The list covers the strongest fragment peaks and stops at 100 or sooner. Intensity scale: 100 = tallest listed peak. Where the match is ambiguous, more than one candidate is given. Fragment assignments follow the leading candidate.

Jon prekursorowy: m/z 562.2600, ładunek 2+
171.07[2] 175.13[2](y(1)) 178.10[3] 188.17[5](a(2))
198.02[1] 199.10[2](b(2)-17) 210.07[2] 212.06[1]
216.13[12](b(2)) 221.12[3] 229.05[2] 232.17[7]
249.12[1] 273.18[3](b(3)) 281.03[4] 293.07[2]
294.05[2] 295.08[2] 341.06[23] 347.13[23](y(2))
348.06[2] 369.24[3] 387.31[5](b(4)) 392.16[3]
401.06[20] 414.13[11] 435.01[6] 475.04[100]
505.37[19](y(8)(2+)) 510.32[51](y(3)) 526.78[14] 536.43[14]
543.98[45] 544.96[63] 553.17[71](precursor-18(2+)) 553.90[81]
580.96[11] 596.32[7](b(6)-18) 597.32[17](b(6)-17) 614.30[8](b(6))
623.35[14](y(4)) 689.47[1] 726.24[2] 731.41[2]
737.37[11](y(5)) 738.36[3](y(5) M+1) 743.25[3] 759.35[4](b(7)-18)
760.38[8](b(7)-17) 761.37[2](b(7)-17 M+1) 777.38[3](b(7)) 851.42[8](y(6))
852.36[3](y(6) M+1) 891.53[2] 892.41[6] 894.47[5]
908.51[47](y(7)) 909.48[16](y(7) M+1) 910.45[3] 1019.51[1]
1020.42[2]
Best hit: NTGNNLYD[Carbamidomethyl]R
Match confidence: weak
Measured neutral mass: 1122.505 Da

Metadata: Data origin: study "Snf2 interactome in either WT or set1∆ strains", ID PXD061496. The sample was obtained from Saccharomyces cerevisiae. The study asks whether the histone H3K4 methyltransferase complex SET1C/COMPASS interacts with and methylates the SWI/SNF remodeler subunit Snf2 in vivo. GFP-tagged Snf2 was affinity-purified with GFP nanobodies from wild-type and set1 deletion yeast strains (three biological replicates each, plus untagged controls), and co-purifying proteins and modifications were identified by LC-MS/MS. Sample conditions: material: Snf2-GFP affinity purification; extract: GFP nanobody pull-down, in-gel trypsin digest. Protease for the digest: trypsin. The instrument in this experiment was Orbitrap Fusion. Fragment m/z values are accurate only to about 0.5.